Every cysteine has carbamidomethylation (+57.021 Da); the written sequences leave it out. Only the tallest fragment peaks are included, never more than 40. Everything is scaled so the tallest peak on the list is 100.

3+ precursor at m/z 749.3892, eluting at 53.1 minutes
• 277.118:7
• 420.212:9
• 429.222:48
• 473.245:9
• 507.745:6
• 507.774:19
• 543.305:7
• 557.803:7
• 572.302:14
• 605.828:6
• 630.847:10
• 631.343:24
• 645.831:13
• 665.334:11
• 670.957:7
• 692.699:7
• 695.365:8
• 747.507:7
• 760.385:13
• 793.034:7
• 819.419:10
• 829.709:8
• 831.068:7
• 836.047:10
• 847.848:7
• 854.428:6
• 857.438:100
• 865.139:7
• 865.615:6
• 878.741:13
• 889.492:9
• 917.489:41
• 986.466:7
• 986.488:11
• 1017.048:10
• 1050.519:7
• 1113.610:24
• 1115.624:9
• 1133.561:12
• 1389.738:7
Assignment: YYGLHALVPVFEPSTPQEAK (90%)
PTMs: none | Theoretical neutral mass: 2245.1419 Da | Error: +1.7 ppm | Explained intensity: 63% | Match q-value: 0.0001 | Species: Candidatus Lokiarchaeum | Observed mass: 2245.146 Da | Residues the ladder does not order: Y1-V8, S14-T15, P16-A19
Ion assignments:
int FE	277.12
y8-H2O++	420.21
y8++	429.22
b9++	507.77
y5+	572.30
b11++	630.85
y12++	665.33
b12++	695.37
y7+	760.39
y8+	857.44
a8+	889.49
b8+	917.49
y9+	986.49
b19++	1050.52
b10+	1113.61
y10+	1133.56
b12+	1389.74

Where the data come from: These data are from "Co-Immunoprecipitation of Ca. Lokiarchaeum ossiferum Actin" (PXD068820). Organism(s): Candidatus Lokiarchaeum ossiferum. Sample details: material: formaldehyde-crosslinked cell lysate; treatment: anti-Lokiactin antibody pull-down; extract: immunoprecipitation, on-bead digest. The enzyme used for digestion was trypsin. Recorded on timsTOF HT.